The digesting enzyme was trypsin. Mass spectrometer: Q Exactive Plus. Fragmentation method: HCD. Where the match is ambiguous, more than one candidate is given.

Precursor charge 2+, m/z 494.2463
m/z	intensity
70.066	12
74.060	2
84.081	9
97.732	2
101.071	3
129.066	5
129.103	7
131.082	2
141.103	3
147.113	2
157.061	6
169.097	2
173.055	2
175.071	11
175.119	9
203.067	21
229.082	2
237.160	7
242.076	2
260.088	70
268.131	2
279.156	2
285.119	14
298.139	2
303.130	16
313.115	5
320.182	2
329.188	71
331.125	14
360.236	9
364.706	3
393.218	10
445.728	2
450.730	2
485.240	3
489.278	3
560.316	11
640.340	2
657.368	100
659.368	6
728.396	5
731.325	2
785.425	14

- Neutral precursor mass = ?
  986.478 Da = 2 × (m/z − 1.00728).

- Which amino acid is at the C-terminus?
  Arginine, symbol R.

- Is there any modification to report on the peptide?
  Nope.

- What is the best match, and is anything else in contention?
  SDGAPAEGKR 99%

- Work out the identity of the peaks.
  * 70.066 = P immonium
* 84.081 = K-NH3 immonium
* 101.071 = internal-GA-CO
* 129.066 = internal-GA
* 141.103 = internal-AP-CO
* 169.097 = internal-AP
* 173.055 = internal-DG
* 175.071 = a2
* 175.119 = y1
* 203.067 = b2
* 242.076 = b3-H2O
* 260.088 = b3
* 298.139 = internal-PAE
* 303.130 = a4
* 313.115 = b4-H2O
* 320.182 = y6-H2O++
* 329.188 = y6++
* 331.125 = b4
* 360.236 = y3
* 364.706 = y7++
* 393.218 = y8++
* 450.730 = y9++
* 485.240 = precursor-H2O++
* 489.278 = y4
* 560.316 = y5
* 640.340 = y6-NH3
* 657.368 = y6
* 785.425 = y8

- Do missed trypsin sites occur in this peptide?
  The sequence shows 1: after K9.